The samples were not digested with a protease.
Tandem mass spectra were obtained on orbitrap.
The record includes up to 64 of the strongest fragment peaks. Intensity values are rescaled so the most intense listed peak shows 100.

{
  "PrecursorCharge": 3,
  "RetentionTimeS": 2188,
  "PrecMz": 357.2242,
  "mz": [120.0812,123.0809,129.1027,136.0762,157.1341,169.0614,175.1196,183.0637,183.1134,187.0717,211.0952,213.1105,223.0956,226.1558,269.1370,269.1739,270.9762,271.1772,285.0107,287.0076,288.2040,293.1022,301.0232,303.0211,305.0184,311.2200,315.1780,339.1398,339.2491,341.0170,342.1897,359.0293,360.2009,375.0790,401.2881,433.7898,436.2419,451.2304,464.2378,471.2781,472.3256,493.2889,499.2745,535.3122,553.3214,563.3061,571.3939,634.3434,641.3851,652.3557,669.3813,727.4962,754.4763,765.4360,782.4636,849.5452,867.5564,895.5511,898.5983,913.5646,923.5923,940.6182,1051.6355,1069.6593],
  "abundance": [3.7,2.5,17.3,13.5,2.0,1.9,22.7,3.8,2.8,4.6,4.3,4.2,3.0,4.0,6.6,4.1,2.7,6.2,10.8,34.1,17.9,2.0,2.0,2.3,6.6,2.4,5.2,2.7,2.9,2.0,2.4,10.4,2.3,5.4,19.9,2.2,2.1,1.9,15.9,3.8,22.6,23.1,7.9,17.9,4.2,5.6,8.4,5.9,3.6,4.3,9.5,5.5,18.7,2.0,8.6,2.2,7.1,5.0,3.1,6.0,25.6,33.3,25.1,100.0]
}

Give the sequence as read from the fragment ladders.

A precursor at m/z 357.2242 with charge 3+ means a neutral mass of 1068.651 Da.

Starting from water plus a proton (19.018), the y series reads from the C-terminus:
y1 175.1196: +156.1018 = R
y2 288.2040: +113.0844 = L/I
y3 401.2881: +113.0841 = L/I
y4 472.3256: +71.0375 = A
y5 571.3939: +99.0683 = V
y6 727.4962: +156.1023 = R
y8 940.6182: +213.1220 = a gap that could be G + R, or N + V
MH+ exceeds the last y ion by 129.04, corresponding to E

From a start of one proton (1.007), the b ions read from the N-terminal end:
b(n) 187.0717: +186.0644 = a gap that could be W, or A + D, or E + G
b(n) 499.2745: +312.2028 = tentatively R + R
b(n) 669.3813: +170.1068 = a gap that could be A + V, or G + L/I
b(n) 782.4636: +113.0823 = L/I
b(n) 895.5511: +113.0875 = L/I
From the final b ion to the full peptide (MH+, water subtracted): 156.10 = R

The complement of y 940.6182 lies 57.02 from b 187.0717: G
The complement of y 727.4962 lies 156.10 from b 187.0717: R

Spectrum assigned to EGRRVAILR (calc. 1068.652 Da). Note that the steps do not separate L from I.

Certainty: very strong
Annotated peaks: 169.0614 [b2-H2O]; 175.1196 [y1]; 187.0717 [b2]; 271.1772 [y2-NH3]; 288.2040 [y2]; 315.1780 [a3]; 401.2881 [y3]; 433.7898 [y7-NH3²⁺]; 471.2781 [a4]; 472.3256 [y4]; 499.2745 [b4]; 571.3939 [y5]; 641.3851 [a6]; 652.3557 [b6-NH3]; 669.3813 [b6]; 727.4962 [y6]; 765.4360 [b7-NH3]; 782.4636 [b7]; 867.5564 [a8]; 895.5511 [b8]; 923.5923 [y8-NH3]; 940.6182 [y8]; 1069.6593 [precursor]